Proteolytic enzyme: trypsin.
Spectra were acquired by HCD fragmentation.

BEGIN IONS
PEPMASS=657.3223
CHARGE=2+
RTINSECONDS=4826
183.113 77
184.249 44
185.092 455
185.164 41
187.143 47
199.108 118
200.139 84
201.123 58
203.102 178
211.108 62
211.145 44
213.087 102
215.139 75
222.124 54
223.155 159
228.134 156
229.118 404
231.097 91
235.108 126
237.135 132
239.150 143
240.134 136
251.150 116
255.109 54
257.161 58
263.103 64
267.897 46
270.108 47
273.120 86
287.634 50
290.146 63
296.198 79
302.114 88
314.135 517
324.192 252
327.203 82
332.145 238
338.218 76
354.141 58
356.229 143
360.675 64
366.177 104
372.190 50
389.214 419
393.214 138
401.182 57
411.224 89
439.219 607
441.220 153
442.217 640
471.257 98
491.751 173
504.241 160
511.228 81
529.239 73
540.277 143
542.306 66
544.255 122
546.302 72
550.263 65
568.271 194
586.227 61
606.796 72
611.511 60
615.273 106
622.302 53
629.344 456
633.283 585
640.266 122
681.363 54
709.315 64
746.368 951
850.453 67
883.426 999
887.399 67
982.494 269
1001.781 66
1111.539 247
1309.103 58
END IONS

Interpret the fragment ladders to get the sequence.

A precursor at m/z 657.3223 with charge 2+ means a neutral mass of 1312.630 Da.

Beginning at water plus a proton (19.018), read the y ions from the C-terminus:
y2 290.146: +271.128 = a gap that may be D + R (this step gives no order)
y3 389.214: +99.068 = V
y4 504.241: +115.027 = D
y5 633.283: +129.042 = E
y6 746.368: +113.085 = L/I
y7 883.426: +137.058 = H
y8 982.494: +99.068 = V
y9 1111.539: +129.045 = E
What is left from the last y ion to MH+: 202.10 = a gap consistent with T + T

Take a proton (1.007) as the start and read the b series from the N-terminus:
b2 203.102: +202.095 = a gap that may be A + M, or C + V, or T + T (this step gives no order)
b3 332.145: +129.043 = E
b5 568.271: +236.126 = a gap that may be H + V (this step gives no order)
b6 681.363: +113.092 = L/I

Reading, N- to C-terminus: [202.095 Da]EVHLEDV[271.128 Da] (unresolved stretches are given as masses). L stands for leucine or isoleucine, which have the same mass.

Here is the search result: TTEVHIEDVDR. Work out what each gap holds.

202.095 Da is TT, whose residues add up to 202.095.
271.128 Da is DR, whose residues add up to 271.128.
The whole peptide comes to 1312.626 Da, against 1312.630 measured.

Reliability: 0.99
Peak identities: 185.09 is b2-H2O; 201.12 is internal-EV-CO; 203.10 is b2; 211.11 is internal-EV-H2O; 213.09 is internal-TE-H2O; 223.16 is internal-HI-CO; 229.12 is internal-EV; 231.10 is internal-TE; 237.14 is internal-VH; 251.15 is internal-HI; 273.12 is y2-NH3; 290.15 is y2; 314.14 is b3-H2O; 332.15 is b3; 366.18 is internal-EVH; 372.19 is y3-NH3; 389.21 is y3; 442.22 is y7 2+; 491.75 is y8 2+; 504.24 is y4; 540.28 is a5; 550.26 is b5-H2O; 568.27 is b5; 606.80 is y10 2+; 615.27 is y5-H2O; 633.28 is y5; 681.36 is b6; 746.37 is y6; 883.43 is y7; 982.49 is y8; 1111.54 is y9